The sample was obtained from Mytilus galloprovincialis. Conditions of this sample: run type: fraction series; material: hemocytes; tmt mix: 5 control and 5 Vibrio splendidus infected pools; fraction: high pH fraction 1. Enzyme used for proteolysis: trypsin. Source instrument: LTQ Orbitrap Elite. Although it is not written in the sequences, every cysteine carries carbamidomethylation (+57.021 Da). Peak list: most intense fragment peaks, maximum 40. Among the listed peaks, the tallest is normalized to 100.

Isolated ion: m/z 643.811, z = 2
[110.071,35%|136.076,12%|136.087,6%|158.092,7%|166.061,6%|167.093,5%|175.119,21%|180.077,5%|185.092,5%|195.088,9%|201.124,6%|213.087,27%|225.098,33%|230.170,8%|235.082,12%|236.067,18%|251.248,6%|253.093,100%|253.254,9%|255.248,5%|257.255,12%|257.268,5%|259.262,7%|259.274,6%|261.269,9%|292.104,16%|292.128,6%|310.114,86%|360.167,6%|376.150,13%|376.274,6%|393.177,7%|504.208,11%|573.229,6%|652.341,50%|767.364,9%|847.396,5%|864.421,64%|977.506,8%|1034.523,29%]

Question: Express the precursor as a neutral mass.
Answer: A neutral mass of 1285.607 Da follows from (m/z − 1.00728) × 2.

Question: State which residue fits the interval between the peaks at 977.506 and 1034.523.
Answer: The residue mass of glycine (G) is 57.021, which matches the gap of 57.017.

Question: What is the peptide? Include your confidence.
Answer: DHGLPDYQSVR (firm)

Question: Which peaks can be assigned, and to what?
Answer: y(1) +R 175.119, y(5) 652.341, y(6) +D 767.364, y(7) +P 864.421, y(8) +L 977.506, y(9) +G 1034.523, b(2) +DH 253.093, b(3) +G 310.114, y(1)-NH3 158.092, y(7)-NH3 847.396, b(2)-H2O 235.082, b(3)-H2O 292.104, a(2) 225.098, HG-CO internal 167.093, PD-CO internal 185.092, HG internal 195.088, PD internal 213.087, YQ internal 292.128, PDY internal 376.150, PDYQ internal 504.208, Imm-H 110.071, Imm-Y 136.076

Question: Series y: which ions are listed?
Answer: y1, y5, y6, y7, y8 and y9.